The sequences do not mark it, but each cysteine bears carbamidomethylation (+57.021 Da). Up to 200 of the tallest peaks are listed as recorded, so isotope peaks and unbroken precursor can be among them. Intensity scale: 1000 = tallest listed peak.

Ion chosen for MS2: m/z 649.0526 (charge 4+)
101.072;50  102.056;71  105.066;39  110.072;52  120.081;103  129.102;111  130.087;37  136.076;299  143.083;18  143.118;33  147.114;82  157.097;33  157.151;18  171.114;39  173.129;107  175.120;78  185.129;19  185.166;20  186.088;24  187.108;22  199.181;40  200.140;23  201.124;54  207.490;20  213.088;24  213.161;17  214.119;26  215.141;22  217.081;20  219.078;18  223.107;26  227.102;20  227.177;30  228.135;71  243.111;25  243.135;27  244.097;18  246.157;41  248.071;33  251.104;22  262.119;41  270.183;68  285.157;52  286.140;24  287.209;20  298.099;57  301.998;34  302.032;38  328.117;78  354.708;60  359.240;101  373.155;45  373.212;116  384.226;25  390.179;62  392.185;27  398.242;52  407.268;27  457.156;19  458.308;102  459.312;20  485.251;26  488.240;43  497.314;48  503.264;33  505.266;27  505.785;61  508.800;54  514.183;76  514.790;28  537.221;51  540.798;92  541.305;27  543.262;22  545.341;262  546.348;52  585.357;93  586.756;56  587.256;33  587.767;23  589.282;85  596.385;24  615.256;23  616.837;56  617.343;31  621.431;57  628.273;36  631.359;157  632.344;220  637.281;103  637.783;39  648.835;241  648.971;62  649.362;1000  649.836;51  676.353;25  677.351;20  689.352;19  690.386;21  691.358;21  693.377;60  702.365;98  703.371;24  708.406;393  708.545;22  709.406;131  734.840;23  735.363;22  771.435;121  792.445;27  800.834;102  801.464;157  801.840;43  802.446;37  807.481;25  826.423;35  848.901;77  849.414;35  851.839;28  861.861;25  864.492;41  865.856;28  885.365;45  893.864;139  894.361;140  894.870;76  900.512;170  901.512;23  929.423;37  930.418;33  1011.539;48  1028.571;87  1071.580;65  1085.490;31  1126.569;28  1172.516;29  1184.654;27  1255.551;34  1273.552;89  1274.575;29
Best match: CHYM[Oxidation]TIHNVTPDDEGVYSVIAR
Assignment confidence: secure
Alternatives: none
Calculated monoisotopic mass: 2592.1737 Da; Precursor mass error: +2.9 ppm; Explained intensity: 33%; Bonds covered: 13 of 21; Source protein: Titin (TTN, Q8WZ42); Taxon: Homo sapiens; Neutral mass: 2592.181 Da; Residues the ladder does not order: C1-H2, Y3-N8, P11-D13
Fragment annotation: 708.406 y6; 136.076 imm(Y); 545.341 y5; 894.361 b15++ isotope; 893.864 b15++; 709.406 y6 isotope; 637.281 b10++; 458.308 y4; 800.834 b13++; 359.240 y3; 1273.552 b10; 175.120 y1; 328.117 internal PDD; 894.870 b15++ 2nd isotope; 514.183 internal PDDEG; 102.056 imm(E); 354.708 y6++; 298.099 b2; 586.756 b9++; 110.072 imm(H); 546.348 y5 isotope; 537.221 b8++; 885.365 b15-NH3++; 864.492 y8; 246.157 y2; 637.783 b10++ isotope; 628.273 b10-H2O++; 1255.551 b10-H2O; 587.256 b9++ isotope; 1172.516 b9; 807.481 y7; 286.140 internal EGV; 459.312 y4 isotope; 457.156 internal PDDE
Probable co-eluting peptide: LGVQVVITDPEK/2 at m/z 649.37, with 147.114 y1; 171.114 b2; 270.183 b3; 373.212 y3; 398.242 b4; 488.240 y4; 497.314 b5; 589.282 y5; 900.512 y8; 1028.571 y9; 1184.654 y11

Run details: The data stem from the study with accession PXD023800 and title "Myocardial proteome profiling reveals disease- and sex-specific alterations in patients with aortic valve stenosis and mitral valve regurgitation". Taxon: Homo sapiens. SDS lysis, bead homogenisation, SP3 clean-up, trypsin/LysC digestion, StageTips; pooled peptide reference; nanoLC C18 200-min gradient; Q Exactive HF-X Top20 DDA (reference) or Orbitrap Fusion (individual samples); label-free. Conditions of this sample: run type: pooled QC; method: Q Exactive HF-X, label-free data-dependent acquisition, unfractionated. Enzyme used for proteolysis: trypsin. For these spectra the fragmentation method was HCD.